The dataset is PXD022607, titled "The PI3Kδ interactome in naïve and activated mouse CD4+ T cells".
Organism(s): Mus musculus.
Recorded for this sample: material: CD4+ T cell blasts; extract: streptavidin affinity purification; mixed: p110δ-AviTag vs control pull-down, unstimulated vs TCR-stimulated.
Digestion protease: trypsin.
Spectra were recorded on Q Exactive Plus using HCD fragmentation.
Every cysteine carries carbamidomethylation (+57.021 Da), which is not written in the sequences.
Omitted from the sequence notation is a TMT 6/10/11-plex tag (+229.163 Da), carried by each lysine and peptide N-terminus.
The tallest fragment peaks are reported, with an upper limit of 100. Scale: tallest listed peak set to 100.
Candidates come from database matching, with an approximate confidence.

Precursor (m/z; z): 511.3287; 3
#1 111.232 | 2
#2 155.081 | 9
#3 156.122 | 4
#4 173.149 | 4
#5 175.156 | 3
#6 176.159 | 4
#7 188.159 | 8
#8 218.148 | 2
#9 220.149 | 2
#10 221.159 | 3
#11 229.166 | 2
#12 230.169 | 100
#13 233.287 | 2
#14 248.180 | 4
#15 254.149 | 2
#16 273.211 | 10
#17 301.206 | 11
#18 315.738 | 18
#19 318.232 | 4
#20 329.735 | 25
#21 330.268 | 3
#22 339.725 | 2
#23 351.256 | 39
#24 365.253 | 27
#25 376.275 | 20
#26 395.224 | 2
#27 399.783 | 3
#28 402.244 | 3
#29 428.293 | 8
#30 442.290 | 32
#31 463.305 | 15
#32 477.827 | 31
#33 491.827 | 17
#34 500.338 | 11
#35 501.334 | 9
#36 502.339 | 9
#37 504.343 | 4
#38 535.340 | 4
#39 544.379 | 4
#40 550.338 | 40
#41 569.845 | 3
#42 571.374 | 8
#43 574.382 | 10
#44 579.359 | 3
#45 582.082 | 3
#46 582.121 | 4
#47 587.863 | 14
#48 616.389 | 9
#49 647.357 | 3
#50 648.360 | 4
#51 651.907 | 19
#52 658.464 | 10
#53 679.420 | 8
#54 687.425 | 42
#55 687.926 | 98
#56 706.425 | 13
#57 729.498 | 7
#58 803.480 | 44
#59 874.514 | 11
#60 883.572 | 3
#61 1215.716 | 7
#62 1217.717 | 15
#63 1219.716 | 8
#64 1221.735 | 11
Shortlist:
1. AKAPGVSSK (99%)
Mass error: -3.9 ppm | Intensity explained: 47% | Backbone bonds with an ion: 8 of 8 | From protein: Cytoskeleton-associated protein 5 (Ckap5, A2AGT5) | Protein's organism: Mus musculus
Assigned peaks: 376.275 y1+, 463.305 y2+, 550.338 y3+, 706.425 y5+, 803.480 y6+, 402.244 y6++, 874.514 y7+, 616.389 y8++, 301.206 b1+, 658.464 b2+, 329.735 b2++, 729.498 b3+, 365.253 b3++, 883.572 b5+, 442.290 b5++, 491.827 b6++, 535.340 b7++, 569.845 b8-H2O++, 273.211 a1+, 254.149 internal-PGV, 230.169 tag ion